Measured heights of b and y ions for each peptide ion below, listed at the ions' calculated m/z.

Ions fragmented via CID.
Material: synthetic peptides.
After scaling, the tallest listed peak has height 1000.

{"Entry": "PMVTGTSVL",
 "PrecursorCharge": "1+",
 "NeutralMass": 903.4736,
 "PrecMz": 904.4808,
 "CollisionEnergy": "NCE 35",
 "msms": [[328.17,205,"b3"],[429.22,282,"b4"],[486.24,128,"b5"],[577.32,359,"y6"],[587.29,461,"b6"],[674.32,461,"b7"],[676.39,154,"y7"],[773.39,1000,"b8"]]}

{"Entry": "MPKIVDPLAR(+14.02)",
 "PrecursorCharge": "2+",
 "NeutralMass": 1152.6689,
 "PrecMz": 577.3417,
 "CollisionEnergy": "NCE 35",
 "msms": [[189.13,20,"y1"],[229.10,20,"b2"],[357.20,90,"b3"],[463.30,1000,"y8 2+"],[470.31,720,"y4"],[511.82,250,"y9 2+"],[569.35,90,"b5"],[585.34,90,"y5"],[684.40,700,"y6"],[797.49,290,"y7"],[925.58,90,"y8"],[965.55,20,"b9"],[1022.64,20,"y9"]]}

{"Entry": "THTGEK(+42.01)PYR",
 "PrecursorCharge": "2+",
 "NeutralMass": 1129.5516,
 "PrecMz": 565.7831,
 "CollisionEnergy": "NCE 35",
 "msms": [[175.12,10,"y1"],[239.11,530,"b2"],[340.16,130,"b3"],[397.18,10,"b4"],[435.24,130,"y3"],[446.73,10,"y7 2+"],[515.26,160,"y8 2+"],[526.23,180,"b5"],[605.34,130,"y4"],[696.33,90,"b6"],[734.38,40,"y5"],[791.40,450,"y6"],[892.45,1000,"y7"],[956.45,20,"b8"]]}

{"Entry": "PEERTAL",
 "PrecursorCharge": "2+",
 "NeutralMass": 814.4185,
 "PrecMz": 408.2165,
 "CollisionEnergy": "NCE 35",
 "msms": [[132.10,70,"y1"],[203.14,30,"y2"],[227.10,210,"b2"],[230.65,50,"y4 2+"],[256.63,50,"b4 2+"],[295.17,40,"y5 2+"],[304.19,20,"y3"],[307.15,100,"b5 2+"],[342.67,610,"b6 2+"],[356.15,140,"b3"],[359.69,180,"y6 2+"],[460.29,110,"y4"],[512.25,60,"b4"],[589.33,1000,"y5"],[613.29,50,"b5"],[684.33,230,"b6"],[718.37,500,"y6"]]}